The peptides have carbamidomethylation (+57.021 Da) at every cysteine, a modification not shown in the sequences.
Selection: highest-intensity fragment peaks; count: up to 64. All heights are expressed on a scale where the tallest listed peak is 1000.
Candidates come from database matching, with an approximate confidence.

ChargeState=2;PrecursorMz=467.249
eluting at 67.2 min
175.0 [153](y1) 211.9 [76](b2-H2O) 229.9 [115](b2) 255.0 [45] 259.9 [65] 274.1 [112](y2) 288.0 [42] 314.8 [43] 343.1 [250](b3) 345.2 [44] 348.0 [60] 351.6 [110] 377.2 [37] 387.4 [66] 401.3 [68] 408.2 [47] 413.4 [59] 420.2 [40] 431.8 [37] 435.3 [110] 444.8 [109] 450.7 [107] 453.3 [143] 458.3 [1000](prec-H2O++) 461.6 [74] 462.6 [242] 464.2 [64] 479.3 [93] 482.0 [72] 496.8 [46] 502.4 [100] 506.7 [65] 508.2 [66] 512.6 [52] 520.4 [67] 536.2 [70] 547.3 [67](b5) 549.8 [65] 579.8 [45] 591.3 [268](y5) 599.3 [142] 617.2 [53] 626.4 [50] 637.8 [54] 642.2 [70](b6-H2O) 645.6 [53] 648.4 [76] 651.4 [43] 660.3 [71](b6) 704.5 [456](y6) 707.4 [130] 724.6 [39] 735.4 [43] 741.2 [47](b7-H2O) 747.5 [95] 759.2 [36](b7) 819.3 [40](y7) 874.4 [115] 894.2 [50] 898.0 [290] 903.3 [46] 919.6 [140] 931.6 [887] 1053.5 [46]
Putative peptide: NDLM(ox)GLVR
Assignment confidence: 0.98
Runners-up: none
PTMs: oxidation on M4
Bond coverage: 6 of 7
Observed mass: 932.483 Da
Order taken from the database: M4-G5

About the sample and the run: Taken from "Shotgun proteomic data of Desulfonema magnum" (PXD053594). Source species: Desulfonema magnum str. Montpellier. The study asks how the sulfate-reducing Desulfobacteraceae family achieves its broad substrate range, using proteogenomics of six representative species grown on many substrates. This dataset holds shotgun proteomes of Desulfonema magnum cells grown with different single organic substrates (aliphatic acids and aromatic compounds), one run per substrate here. Sample details: material: cells; medium: succinate; extract: whole-cell lysate, in-solution tryptic digest (shotgun). enzyme=trypsin. What were the spectra measured on? Bruker Daltonics amaZon series. Low-resolution MS/MS; allow 0.5 m/z on fragment masses.